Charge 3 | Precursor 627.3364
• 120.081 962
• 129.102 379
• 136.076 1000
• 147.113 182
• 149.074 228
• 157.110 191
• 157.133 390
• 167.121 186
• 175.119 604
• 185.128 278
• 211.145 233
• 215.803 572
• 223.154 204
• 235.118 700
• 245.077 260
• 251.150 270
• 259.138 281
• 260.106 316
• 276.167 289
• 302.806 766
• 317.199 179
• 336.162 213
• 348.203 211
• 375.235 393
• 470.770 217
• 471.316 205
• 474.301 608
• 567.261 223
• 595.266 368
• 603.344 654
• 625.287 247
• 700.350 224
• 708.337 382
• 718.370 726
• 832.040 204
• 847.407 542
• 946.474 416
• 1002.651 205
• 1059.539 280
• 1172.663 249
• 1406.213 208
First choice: MQTPHILIVEDEVVTR
Match confidence: 99%
PTMs: none
Chemical formula: C82H138N22O26S
Precursor mass error: +0.0 ppm
Cleavages seen: 11 of 15
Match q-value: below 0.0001
Measured neutral mass: 1878.987 Da
Fragment ions:
157.110 y(1)-H2O
175.119 y(1)
259.138 y(2)-NH3
260.106 b(2)
276.167 y(2)
348.203 int PHI
375.235 y(3)
474.301 y(4)
595.266 b(5)
603.344 y(5)
700.350 y(6)-H2O
708.337 b(6)
718.370 y(6)
847.407 y(7)
946.474 y(8)
1172.663 y(10)

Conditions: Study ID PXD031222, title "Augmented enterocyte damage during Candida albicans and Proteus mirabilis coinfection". The study's record names Candida albicans and Proteus mirabilis HI4320. Proteins were proteolysed with trypsin. The mass spectrometer was Q Exactive HF.